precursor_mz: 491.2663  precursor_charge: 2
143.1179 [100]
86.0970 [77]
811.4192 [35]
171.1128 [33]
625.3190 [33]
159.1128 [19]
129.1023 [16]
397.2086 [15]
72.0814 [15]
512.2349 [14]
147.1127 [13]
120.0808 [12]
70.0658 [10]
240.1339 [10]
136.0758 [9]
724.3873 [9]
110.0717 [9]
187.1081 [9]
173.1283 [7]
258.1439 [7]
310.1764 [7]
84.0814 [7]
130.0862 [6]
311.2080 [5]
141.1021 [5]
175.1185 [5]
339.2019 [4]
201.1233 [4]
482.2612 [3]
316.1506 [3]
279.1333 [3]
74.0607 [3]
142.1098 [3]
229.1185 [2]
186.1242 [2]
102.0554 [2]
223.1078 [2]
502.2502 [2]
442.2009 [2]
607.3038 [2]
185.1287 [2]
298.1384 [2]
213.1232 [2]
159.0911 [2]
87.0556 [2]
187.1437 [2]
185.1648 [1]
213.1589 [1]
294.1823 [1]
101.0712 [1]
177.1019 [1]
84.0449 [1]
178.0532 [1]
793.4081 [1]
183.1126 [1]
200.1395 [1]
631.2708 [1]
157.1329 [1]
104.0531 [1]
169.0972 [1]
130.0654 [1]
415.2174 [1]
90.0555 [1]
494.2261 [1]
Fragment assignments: -
Suggested sequence: unidentified
Observed mass: 980.518 Da

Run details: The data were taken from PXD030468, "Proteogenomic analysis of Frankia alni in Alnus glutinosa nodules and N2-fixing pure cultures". Recorded for this sample: organism: Frankia alni; strain: ACN14a. Cleaved with trypsin. Note that the instrument was Q Exactive HF.